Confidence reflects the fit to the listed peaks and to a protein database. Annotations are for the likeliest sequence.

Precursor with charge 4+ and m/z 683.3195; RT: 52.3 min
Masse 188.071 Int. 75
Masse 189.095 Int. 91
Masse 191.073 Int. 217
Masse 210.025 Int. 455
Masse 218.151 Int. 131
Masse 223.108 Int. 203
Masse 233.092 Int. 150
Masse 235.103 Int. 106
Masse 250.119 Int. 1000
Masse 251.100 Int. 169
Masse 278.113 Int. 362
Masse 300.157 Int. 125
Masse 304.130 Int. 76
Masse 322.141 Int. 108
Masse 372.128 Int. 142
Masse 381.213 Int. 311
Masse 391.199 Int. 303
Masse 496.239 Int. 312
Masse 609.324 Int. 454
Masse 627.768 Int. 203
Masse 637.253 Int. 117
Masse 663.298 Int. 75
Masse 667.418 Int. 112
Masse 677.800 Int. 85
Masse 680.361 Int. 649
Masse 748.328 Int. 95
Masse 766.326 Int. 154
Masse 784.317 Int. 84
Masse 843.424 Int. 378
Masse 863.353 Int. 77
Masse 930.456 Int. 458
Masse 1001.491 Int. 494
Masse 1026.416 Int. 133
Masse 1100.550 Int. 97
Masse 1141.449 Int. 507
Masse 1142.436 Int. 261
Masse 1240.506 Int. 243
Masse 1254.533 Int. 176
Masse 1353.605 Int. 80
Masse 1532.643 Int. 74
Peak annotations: 218.151 [y2 +AK], 381.213 [y3 +Y], 496.239 [y4 +D], 609.324 [y5 +I], 680.361 [y6 +A], 843.424 [y7 +Y], 930.456 [y8 +S], 1001.491 [y9 +A], 278.113 [b2 +NY], 391.199 [b3 +I], 748.328 [b7], 766.326 [b13^2], 250.119 [a2], 223.108 [int SY-CO], 233.092 [int SY-H2O], 251.100 [int SY], 300.157 [int AID], 304.130 [int ASY-H2O], 322.141 [int ASY]
Peptide: NYIN(deam)GGQFDKDYDVVASYAIDYAK
Match confidence: 0.90
Next best: NYINGGQ(deam)FDKDYDVVASYAIDYAK (prob. 0.05)
Localization is not certain.
Mods: deamidation on N4
Calculated mass: 2729.2497 Da
Precursor error: -0.3 ppm
Explained intensity: 64%

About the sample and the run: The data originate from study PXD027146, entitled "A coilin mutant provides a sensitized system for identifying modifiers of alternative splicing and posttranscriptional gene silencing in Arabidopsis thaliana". Species of origin: Arabidopsis thaliana. Recorded for this sample: strain: Col-0; material: seedlings; time: 2 weeks old. The protease here was trypsin. Acquisition: HCD on Q Exactive.